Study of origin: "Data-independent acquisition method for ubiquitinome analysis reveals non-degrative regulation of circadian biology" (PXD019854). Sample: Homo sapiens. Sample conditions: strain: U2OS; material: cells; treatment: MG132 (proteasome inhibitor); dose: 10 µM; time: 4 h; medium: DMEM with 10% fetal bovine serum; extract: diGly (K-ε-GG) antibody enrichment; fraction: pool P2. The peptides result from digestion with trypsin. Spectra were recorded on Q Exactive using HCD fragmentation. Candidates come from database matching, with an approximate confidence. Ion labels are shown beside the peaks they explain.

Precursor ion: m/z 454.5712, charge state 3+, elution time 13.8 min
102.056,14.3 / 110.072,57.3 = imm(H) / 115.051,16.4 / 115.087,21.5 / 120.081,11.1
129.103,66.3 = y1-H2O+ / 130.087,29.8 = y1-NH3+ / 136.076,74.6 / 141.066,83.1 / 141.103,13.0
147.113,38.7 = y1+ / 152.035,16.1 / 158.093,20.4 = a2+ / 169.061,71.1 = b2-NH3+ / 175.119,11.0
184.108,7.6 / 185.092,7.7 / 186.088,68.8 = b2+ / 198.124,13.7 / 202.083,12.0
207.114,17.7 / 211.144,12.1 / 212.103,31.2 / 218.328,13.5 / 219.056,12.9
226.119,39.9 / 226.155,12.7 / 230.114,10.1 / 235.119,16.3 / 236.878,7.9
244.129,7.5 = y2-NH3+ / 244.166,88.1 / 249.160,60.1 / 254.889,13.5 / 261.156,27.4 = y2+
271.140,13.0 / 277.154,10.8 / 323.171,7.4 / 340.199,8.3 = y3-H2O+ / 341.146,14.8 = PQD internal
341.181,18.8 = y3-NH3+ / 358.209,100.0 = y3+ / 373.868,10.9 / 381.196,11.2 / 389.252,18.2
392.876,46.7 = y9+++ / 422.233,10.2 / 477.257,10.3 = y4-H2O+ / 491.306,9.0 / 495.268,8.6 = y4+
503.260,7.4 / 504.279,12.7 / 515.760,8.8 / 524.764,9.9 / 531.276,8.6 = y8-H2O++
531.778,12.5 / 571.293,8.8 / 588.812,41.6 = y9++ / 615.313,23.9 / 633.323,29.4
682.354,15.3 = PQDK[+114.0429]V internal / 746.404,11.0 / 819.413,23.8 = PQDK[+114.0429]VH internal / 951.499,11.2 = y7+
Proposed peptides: {"ANPQDK[+114.0429]VHPNK": "99%"}
Chemical formula: C57H92N20O19 | Mass error: +5.1 ppm | Intensity explained: 45% | Cleavages seen: 6 of 10 | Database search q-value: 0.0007 | Measured neutral mass: 1360.692 Da | Order not fixed by the main ion series: A1-N2, P3-Q4, D5-V7